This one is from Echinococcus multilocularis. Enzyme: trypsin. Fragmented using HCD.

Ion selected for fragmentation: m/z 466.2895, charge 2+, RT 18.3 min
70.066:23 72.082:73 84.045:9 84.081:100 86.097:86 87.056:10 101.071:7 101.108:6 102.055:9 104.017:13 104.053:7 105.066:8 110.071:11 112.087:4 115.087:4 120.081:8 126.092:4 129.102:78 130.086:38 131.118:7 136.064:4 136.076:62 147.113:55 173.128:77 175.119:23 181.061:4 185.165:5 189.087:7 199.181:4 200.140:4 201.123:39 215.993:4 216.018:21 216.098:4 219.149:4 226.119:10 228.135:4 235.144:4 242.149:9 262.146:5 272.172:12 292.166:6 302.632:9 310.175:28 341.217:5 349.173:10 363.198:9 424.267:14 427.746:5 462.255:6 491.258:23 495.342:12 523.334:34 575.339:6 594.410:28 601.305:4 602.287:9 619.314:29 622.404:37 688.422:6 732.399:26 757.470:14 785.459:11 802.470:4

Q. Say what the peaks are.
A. 147.113 [y1 +K], 310.175 [y2 +Y], 424.267 [b4], 523.334 [b5 +V], 622.404 [b6 +V], 785.459 [b7 +Y], 129.102 [y1-H2O], 130.086 [y1-NH3], 292.166 [y2-H2O], 495.342 [a5], 594.410 [a6], 757.470 [a7], 70.066 [imm P], 72.082 [imm V], 84.081 [imm K-NH3], 86.097 [imm L/I], 101.108 [imm K], 112.087 [imm R-NH3], 136.076 [imm Y]

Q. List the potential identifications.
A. RGPIVVYK
Match probability: 99%
Apparently also in the isolation window: SLLQQTSR, 2+, precursor 466.76. Ions: 175.119 [y1], 201.123 [b2], 363.198 [y3], 491.258 [y4], 619.314 [y5], 732.399 [y6]